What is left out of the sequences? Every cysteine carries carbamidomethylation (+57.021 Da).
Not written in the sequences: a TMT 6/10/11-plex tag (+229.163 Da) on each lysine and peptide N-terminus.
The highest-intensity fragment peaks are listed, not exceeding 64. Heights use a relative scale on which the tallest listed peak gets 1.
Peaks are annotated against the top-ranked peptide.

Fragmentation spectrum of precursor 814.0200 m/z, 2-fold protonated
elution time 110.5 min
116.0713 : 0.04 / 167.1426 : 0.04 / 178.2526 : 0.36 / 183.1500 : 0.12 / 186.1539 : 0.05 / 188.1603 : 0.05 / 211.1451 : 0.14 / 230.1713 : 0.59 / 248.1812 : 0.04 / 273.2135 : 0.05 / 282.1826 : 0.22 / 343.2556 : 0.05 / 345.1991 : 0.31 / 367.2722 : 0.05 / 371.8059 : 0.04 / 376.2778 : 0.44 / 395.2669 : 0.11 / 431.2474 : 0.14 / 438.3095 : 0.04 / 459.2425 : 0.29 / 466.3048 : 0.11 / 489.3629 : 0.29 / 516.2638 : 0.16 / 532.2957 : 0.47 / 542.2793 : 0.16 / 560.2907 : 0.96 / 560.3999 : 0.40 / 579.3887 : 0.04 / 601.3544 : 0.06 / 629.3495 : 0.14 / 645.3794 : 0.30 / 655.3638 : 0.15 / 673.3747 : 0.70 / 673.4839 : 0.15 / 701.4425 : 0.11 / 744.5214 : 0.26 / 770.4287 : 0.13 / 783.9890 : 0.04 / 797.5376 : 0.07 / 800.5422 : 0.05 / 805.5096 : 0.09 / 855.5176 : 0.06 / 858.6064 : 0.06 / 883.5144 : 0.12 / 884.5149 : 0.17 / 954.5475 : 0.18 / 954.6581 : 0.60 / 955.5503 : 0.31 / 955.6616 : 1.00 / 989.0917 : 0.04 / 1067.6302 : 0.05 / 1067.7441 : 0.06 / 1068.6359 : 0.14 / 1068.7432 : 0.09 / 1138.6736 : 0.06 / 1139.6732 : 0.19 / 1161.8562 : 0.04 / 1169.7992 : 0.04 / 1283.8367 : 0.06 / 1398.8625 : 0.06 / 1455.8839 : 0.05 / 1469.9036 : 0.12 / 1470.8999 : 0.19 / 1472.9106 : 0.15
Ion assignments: internal LP-CO (183.1500); internal LP (211.1451); intact tag (230.1713); internal PIA (282.1826); b1 (345.1991); y1 (376.2778); internal LPIA (395.2669); a2 (431.2474); b2 (459.2425); internal PIALA (466.3048); y2 (489.3629); a3 (532.2957); b3-H2O (542.2793); b3 (560.2907); y3 (560.3999); internal PIALAL (579.3887); a4 (645.3794); b4-H2O (655.3638); b4 (673.3747); y4 (673.4839); y5 (744.5214); b5 (770.4287); p-NH3++ (805.5096); a6 (855.5176); b6 (883.5144); b7 (954.5475); y7 (954.6581); b8 (1067.6302); y8 (1067.7441); b9 (1138.6736)
Candidate sequences:
- DNTLPIALALK (0.99)
Modifications: only the fixed ones
Elemental formula: C69[13C]8H133N15[15N]2O20
Precursor mass error: +8.1 ppm
Explained intensity: 65%
Cleavages seen: 10 of 10
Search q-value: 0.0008
Organism: Desulfitobacterium hafniense
Neutral mass: 1626.025 Da

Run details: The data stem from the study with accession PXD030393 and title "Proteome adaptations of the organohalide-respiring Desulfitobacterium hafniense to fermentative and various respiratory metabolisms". Taxonomy: Desulfitobacterium hafniense DCB-2. Experimental condition: strain: DCB-2; material: cells; extract: OFF-Gel peptide fraction; fraction: 06. The sample was digested using trypsin. Spectra were recorded on Orbitrap Fusion Lumos using HCD fragmentation.